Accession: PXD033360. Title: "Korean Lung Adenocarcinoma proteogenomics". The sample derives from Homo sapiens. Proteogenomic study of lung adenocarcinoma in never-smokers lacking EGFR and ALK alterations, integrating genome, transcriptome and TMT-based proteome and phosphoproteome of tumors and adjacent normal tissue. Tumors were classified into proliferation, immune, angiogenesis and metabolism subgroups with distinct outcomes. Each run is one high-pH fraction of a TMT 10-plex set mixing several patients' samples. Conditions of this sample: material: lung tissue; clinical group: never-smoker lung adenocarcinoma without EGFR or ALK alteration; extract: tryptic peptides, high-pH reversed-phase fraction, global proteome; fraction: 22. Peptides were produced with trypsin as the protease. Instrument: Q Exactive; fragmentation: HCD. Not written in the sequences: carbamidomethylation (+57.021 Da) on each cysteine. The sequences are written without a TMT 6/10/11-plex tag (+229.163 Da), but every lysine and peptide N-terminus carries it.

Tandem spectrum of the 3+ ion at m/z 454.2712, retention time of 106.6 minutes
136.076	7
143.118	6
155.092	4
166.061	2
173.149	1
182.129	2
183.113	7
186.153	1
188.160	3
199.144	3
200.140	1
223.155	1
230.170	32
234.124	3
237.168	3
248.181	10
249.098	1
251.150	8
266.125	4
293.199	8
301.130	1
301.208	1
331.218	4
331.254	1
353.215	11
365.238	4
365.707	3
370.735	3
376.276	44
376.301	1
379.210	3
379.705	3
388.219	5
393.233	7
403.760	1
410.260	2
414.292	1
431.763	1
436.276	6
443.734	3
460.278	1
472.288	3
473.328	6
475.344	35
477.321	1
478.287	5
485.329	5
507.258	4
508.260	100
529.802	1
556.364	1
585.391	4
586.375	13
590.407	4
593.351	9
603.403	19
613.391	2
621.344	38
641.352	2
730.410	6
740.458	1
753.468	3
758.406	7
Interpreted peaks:
376.28 y1
475.34 y2
603.40 y3
740.46 y4
370.74 y4²⁺
393.23 b1
508.26 b2
621.34 b3
758.41 b4
379.71 b4²⁺
443.73 b5²⁺
585.39 y3-H2O
586.38 y3-NH3
365.24 a1
593.35 a3
730.41 a4
223.16 int(LH-CO)
251.15 int(LH)
266.13 int(HQ)
379.21 int(LHQ)
136.08 imm. Y
230.17 tag ion
Top hit: YDLHQVK (almost certain)
PTMs: only the fixed ones
Elemental formula: C57[13C]8H103N13[15N]2O16
Precursor error: +0.1 ppm
Share of listed intensity explained: 73%
Bond coverage: 6 of 6
Protein match: Myb-binding protein 1A (MYBBP1A, Q9BQG0)
Neutral mass: 1359.792 Da
Residues whose order the peaks leave open: none